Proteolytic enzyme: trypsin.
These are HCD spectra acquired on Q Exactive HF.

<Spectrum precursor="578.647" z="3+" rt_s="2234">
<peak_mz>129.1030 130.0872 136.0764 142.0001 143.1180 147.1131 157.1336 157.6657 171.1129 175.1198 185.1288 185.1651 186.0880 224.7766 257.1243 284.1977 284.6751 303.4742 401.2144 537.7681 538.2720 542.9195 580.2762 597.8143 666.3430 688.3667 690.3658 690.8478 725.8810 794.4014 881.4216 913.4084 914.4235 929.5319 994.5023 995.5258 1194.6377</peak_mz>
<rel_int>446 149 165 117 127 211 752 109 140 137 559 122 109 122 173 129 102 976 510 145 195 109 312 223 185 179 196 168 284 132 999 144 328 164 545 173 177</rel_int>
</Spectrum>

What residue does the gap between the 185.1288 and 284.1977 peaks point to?
The match is valine (V): gap 99.0689, residue mass 99.0684.

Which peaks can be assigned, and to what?
int(VA-CO) 143.1180; a2 157.1336; int(VA) 171.1129; y1 175.1198; b2 185.1288; int(GQ) 186.0880; int(QQ) 257.1243; b3 284.1977; y3 401.2144; y4 538.2720; y10++ 597.8143; y5 666.3430; y12++ 690.3658; y13++ 725.8810; y6 794.4014; y7 881.4216; y8 994.5023; y10 1194.6377

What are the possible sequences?
- ALVAGQSLISQQHPER 0.99

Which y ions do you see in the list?
y1, y3, y4, y5, y6, y7, y8, y10, y12 and y13.

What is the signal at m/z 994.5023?
That peak, m/z 994.5023, is y8: the last 8 residues (ISQQHPER), charge 1+.

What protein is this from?
Karst, isoform E (kst, A8JNJ6), residues 1717 to 1732.